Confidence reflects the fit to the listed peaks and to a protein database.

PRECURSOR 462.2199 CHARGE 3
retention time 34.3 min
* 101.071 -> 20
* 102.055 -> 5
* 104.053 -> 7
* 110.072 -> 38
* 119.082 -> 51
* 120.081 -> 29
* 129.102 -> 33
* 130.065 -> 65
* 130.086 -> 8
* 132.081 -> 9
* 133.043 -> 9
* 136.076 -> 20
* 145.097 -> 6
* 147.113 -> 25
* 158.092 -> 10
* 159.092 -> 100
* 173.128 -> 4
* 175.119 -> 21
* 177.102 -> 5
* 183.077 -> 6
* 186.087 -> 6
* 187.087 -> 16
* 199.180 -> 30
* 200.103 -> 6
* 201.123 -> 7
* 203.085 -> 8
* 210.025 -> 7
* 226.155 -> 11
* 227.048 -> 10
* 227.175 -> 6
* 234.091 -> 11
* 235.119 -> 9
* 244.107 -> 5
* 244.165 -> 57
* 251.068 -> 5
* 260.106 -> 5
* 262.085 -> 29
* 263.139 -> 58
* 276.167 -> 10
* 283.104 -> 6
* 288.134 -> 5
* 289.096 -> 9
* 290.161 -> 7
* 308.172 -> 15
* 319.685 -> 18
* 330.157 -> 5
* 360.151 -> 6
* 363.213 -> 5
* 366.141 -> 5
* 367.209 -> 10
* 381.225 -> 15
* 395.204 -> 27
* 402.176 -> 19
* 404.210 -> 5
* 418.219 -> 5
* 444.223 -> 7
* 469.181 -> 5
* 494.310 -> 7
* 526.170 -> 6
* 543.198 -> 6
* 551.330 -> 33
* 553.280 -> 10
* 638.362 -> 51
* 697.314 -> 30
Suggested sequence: TC(+57.02)QGGGWSGIHPK
Assignment confidence: 99%
Calculated mass: 1383.6354 Da; Precursor mass error: +1.8 ppm; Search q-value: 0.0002; Protein: Sushi, von Willebrand factor type A, EGF and pentraxin domain-containing protein 1 (PLOB_00031177, A0ABN8MTQ9); Protein positions: 1974-1986; Taxon: Porites lobata; Measured neutral mass: 1383.638 Da
Peaks accounted for: 147.113: y1; 244.165: y2; 381.225: y3; 494.310: y4; 551.330: y5; 276.167: y5++; 638.362: y6; 319.685: y6++; 262.085: b2; 129.102: y1-H2O; 130.086: y1-NH3; 226.155: y2-H2O; 363.213: y3-H2O; 404.210: y7-NH3++; 553.280: y11-H2O++; 543.198: b6-H2O; 234.091: a2; 308.172: GIH internal; 395.204: SGIH internal; 444.223: WSGI internal; 101.071: imm(Q); 110.072: imm(H); 133.043: imm(C(cam)); 159.092: imm(W)

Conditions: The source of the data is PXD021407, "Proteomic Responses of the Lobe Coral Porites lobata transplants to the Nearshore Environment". Sampled organism(s): Porites lobata. The sample: material: coral fragment; extract: host S9 post-mitochondrial protein fraction, tryptic digest. The protease used was trypsin. MS2 spectra: HCD, acquired on Q Exactive.